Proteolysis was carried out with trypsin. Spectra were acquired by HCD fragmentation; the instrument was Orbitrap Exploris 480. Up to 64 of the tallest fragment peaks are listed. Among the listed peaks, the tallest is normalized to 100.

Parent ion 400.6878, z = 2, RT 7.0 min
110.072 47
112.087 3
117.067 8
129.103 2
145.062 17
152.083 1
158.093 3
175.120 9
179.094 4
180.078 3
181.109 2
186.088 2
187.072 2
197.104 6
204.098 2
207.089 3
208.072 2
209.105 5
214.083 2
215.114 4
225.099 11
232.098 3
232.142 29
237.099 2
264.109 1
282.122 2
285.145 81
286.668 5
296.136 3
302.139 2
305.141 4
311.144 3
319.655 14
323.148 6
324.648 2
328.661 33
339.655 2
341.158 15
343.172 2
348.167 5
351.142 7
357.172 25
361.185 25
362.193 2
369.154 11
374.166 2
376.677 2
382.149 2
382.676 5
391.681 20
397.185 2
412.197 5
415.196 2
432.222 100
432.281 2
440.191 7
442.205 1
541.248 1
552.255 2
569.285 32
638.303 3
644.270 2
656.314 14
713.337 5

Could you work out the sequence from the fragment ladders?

The neutral mass is 799.361 Da for the 2+ precursor at m/z 400.6878.

y ladder, read from the C-terminal end, beginning with water plus a proton (19.018):
y1 175.120: +156.102 = R
y2 232.142: +57.022 = G
y3 361.185: +129.043 = E
y4 432.222: +71.037 = A
y5 569.285: +137.063 = H
y6 656.314: +87.029 = S
y7 713.337: +57.023 = G
Intact peptide (MH+) less the final y ion: 87.03 = S

The b-ion series, read from the N-terminus, with a start of 1.007 (one proton):
b2 145.062: +144.055 = a gap consistent with G + S
b4 369.154: +224.092 = a gap consistent with H + S
b5 440.191: +71.037 = A
Remaining mass between the last b ion and MH+ - H2O: 342.17 = a gap consistent with R + W

The peptide SGSHAEGR is the match, with a theoretical mass of 799.357 Da.

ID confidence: very strong
Ion assignments:
y1	175.120
y2	232.142
y3	361.185
y4	432.222
y5	569.285
y5++	285.145
y6	656.314
y6++	328.661
y7	713.337
y7++	357.172
b2	145.062
b4	369.154
b5	440.191
y1-NH3	158.093
y2-NH3	215.114
y3-H2O	343.172
y4-NH3	415.196
y5-NH3	552.255
y6-H2O	638.303
y6-H2O++	319.655
y7-H2O++	348.167
b3-H2O	214.083
b4-H2O	351.142
a2	117.067
a3	204.098
a4	341.158
a5	412.197
precursor-H2O++	391.681
int HA-CO	181.109
int EG	187.072
int SH-CO	197.104
int SH-H2O	207.089
int HA	209.105
int SH	225.099
int GSH-H2O	264.109
int GSH	282.122
int SHA	296.136
imm. H	110.072
imm. R-NH3	112.087